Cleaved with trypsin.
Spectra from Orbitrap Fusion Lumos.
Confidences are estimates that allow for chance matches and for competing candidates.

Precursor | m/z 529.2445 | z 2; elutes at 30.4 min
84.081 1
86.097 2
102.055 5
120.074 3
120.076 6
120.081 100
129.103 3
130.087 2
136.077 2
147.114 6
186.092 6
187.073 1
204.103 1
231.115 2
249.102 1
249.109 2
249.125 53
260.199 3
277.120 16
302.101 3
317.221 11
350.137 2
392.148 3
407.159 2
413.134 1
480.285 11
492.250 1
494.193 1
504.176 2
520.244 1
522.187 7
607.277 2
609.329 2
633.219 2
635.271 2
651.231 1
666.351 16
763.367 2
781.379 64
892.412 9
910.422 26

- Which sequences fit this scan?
  FEDGEYGIK (prob. 99%)

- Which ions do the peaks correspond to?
  y1 (147.114), y2 (260.199), y3 (317.221), y4 (480.285), y5 (609.329), y6 (666.351), y7 (781.379), y8 (910.422), b2 (277.120), b3 (392.148), y1-H2O (129.103), y1-NH3 (130.087), y7-H2O (763.367), y8-H2O (892.412), a2 (249.125), precursor-H2O^2 (520.244), internal GE (187.073), internal EDG (302.101), internal GEY (350.137), internal GEYG (407.159), imm. K-NH3 (84.081), imm. L/I (86.097), imm. E (102.055), imm. F (120.081), imm. Y (136.077)

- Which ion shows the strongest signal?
  The ion observed at m/z 120.081 is imm. F. It represents the immonium ion of phenylalanine.

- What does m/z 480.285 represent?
  The identity of the m/z 480.285 peak is y4: the last 4 residues (YGIK), charge 1+.

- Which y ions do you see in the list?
  y1, y2, y3, y4, y5, y6, y7 and y8.

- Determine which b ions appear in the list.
  b2 and b3.